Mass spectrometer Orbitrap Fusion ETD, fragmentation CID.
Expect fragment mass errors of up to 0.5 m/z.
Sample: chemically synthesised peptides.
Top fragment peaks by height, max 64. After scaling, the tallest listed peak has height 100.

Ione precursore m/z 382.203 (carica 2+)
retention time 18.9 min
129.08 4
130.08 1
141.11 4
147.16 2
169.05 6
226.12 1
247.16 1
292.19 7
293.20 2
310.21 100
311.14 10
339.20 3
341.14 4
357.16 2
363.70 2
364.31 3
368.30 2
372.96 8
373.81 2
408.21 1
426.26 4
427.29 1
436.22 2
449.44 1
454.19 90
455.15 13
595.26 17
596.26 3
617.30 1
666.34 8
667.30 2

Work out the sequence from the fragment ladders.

Precursor record: m/z 382.203 | charge 2+ | neutral mass 762.391 Da.

y series read C-terminus first; origin at water plus a proton (19.018):
y1 147.16: +128.14 = K/Q
y2 310.21: +163.05 = Y
y? 595.26: +285.05 = a mass that would fit E + R, or V + W
y? 666.34: +71.08 = A
Subtract the last y ion from the whole peptide (MH+): 97.06 = P

b ladder from the N-terminus, baseline proton = 1.007:
b2 169.05: +168.04 = a mass that would fit A + P
b4 339.20: +170.15 = a mass that would fit A + V, or G + L/I
b5 454.19: +114.99 = D
b6 617.30: +163.11 = Y
What is left from the last b ion to MH+ less water: 128.09 = K/Q

From these steps alone: PA(170.15 Da)DY(K/Q).

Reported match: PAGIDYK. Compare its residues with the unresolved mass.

Gap 170.15 -> GI (170.106)
Peptide mass: 762.391 Da (calculated).

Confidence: confident
Labelled peaks: 147.16: y1 +K; 310.21: y2 +Y; 595.26: y5 +GID; 666.34: y6 +A; 169.05: b2 +PA; 339.20: b4 +GI; 454.19: b5 +D; 617.30: b6 +Y; 129.08: y1-H2O; 292.19: y2-H2O; 436.22: b5-H2O; 141.11: a2; 426.26: a5; 455.15: b5 isotope; 596.26: y5 isotope; 667.30: y6 isotope